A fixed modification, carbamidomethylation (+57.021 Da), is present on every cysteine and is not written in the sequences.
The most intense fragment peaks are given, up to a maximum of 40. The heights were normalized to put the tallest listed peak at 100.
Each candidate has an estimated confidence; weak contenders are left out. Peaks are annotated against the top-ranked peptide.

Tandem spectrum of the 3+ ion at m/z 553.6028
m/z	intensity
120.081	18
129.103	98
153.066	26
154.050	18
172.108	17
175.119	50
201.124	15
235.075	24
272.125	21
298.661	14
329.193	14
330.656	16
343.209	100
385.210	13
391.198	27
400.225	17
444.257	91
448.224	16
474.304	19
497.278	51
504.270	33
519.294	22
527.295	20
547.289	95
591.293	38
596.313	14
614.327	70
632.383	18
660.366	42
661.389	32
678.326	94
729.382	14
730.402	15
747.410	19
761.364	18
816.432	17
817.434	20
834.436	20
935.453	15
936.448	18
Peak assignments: {"y1+ +R": 175.119, "y3+ +PA": 343.209, "y3++": 172.108, "y4+ +T": 444.257, "y5+ +M[Oxidation]": 591.293, "y6+ +S": 678.326, "b3+ +KFD": 391.198, "b4+ +G": 448.224, "b5+ +V": 547.289, "b6+ +L": 660.366, "b7+ +S": 747.410, "b8+ +S": 834.436, "y5-CH4SO+": 527.295, "y6-CH4SO+": 614.327, "y7-CH4SO+": 761.364, "b8-H2O+": 816.432, "a5+": 519.294, "int LS": 201.124, "int SM[Oxidation]": 235.075, "int DGV": 272.125, "int DGVL": 385.210, "imm F": 120.081}
Best hit: KFDGVLSSM[Oxidation]SM[Oxidation]TPAR
Probability: 0.99
Calculated monoisotopic mass: 1657.7804 Da
Mass error: +3.7 ppm
Backbone bonds with an ion: 11 of 14
Stretches of unproven order: K1-D3, P13-A14

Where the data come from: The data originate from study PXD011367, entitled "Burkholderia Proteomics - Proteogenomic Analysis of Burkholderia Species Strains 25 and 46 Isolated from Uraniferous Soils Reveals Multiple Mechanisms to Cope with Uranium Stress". The sample comes from Burkholderia sp. H5.7(2011). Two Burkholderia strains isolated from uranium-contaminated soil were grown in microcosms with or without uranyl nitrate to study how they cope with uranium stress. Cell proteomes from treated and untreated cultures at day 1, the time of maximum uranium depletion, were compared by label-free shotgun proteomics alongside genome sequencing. Experimental condition: strain: SRS-46; genome: SAMN08567954; material: cells; treatment: uranyl nitrate; dose: 1000 µM uranium; time: 1 day; medium: 4 M medium with 0.04% yeast extract. Digest: trypsin. The measurements were made on Q Exactive.